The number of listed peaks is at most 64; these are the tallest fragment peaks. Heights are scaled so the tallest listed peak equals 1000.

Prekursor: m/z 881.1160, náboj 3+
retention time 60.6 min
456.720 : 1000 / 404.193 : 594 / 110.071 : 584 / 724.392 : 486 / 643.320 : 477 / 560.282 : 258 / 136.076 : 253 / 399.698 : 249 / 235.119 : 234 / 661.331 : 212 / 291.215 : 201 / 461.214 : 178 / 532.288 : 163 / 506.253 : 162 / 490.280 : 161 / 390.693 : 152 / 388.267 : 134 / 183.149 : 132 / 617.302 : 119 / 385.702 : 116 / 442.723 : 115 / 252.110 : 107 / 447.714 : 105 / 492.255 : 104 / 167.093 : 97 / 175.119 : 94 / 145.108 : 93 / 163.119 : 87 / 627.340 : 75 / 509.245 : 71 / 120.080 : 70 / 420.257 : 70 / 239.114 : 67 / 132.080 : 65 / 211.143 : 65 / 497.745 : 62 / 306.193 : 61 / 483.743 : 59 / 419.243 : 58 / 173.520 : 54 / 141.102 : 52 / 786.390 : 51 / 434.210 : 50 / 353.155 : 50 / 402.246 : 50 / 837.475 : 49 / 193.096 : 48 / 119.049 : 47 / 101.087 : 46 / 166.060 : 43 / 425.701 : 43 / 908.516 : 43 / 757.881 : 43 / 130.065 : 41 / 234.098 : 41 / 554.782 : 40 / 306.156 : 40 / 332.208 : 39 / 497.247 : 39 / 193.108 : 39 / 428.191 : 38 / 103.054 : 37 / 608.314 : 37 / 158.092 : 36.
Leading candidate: [+144.1021]-SGDGVTHNVPIYEGYALPHAIMR
Confidence: very strong, 99%
Chemical formula: C115[13C]3H181N32[15N]O34S
Calculated monoisotopic mass: 2640.3240 Da
Error: +0.8 ppm
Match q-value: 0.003
Measured neutral mass: 2640.326 Da
Termini: one end was not made by the enzyme
Stretches of unproven order: S1-D3, I11-Y15
Annotated peaks: 456.72 -> b(8) 2+, 404.19 -> b(3), 110.07 -> H immonium, 724.39 -> y(6), 643.32 -> b(6)-H2O, 560.28 -> b(5), 136.08 -> Y immonium, 399.70 -> b(7) 2+, 235.12 -> internal-PH, 661.33 -> b(6), 461.21 -> b(4), 532.29 -> a(5), 506.25 -> b(9) 2+, 490.28 -> y(4), 390.69 -> b(7)-H2O 2+, 183.15 -> internal-PI-CO, 252.11 -> internal-HN, 447.71 -> b(8)-H2O 2+, 175.12 -> y(1), 145.11 -> whole tag, 627.34 -> y(5), 239.11 -> internal-TH, 211.14 -> internal-PI, 497.75 -> b(9)-NH3 2+, 419.24 -> y(3), 353.16 -> internal-THN, 837.48 -> y(7), 908.52 -> y(8), 554.78 -> b(10) 2+, 306.16 -> y(2), 497.25 -> b(9)-H2O 2+, 158.09 -> y(1)-NH3

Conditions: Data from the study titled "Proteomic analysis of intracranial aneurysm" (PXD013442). Sample species: Homo sapiens. The sample: material: brain vessel tissue; groups in itraq mix: control and three intracranial aneurysm subgroups (pooled). Proteins were subjected to digestion with trypsin. Peptides were fragmented with HCD and the spectra were recorded on LTQ Orbitrap.